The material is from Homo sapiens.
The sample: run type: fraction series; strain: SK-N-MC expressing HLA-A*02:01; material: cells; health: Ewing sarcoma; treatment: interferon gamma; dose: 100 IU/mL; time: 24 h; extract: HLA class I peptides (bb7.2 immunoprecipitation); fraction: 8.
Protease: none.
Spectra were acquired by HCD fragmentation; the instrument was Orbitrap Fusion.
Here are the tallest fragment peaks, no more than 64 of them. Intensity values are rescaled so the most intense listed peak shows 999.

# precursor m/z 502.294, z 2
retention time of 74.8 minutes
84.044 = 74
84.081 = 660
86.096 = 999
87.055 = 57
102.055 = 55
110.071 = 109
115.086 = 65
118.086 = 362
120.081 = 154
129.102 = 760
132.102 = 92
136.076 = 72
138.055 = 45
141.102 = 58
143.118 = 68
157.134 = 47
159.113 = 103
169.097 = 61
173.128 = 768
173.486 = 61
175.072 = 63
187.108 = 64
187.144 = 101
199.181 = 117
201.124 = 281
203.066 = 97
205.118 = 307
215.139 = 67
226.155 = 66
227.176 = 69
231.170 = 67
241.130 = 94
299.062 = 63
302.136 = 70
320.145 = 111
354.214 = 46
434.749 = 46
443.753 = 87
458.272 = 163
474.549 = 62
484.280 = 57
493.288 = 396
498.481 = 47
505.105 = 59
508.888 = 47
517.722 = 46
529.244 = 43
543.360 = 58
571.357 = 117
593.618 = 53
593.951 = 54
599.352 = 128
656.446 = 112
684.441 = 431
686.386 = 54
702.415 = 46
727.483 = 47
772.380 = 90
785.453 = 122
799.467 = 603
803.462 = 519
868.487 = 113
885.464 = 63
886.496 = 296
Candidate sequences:
1) SLTRLLDSV - 0.99
Modifications: none
Elemental formula: C43H78N12O15
Monoisotopic mass: 1002.5710 Da
Share of listed intensity explained: 64%
Backbone bonds with an ion: 7 of 8
Protein match: Gem-associated protein 4 (GEMIN4, P57678)
Residues: 946-954
Neutral mass: 1002.573 Da
Stretches of unproven order: S1-L2
Peak labels: 86.096 imm. L/I; 118.086 y1; 173.128 a2; 175.072 DS-CO internal; 187.108 y2-H2O; 187.144 LT-CO internal; 199.181 LL-CO internal; 201.124 b2; 203.066 DS internal; 205.118 y2; 215.139 LT internal; 227.176 LL internal; 302.136 y3-H2O; 320.145 y3; 434.749 b8-H2O²⁺; 443.753 b8²⁺; 458.272 b4; 493.288 parent-H2O²⁺; 543.360 a5; 571.357 b5; 656.446 a6; 684.441 b6; 702.415 y6; 785.453 y7-H2O; 799.467 b7; 803.462 y7; 868.487 b8-H2O; 886.496 b8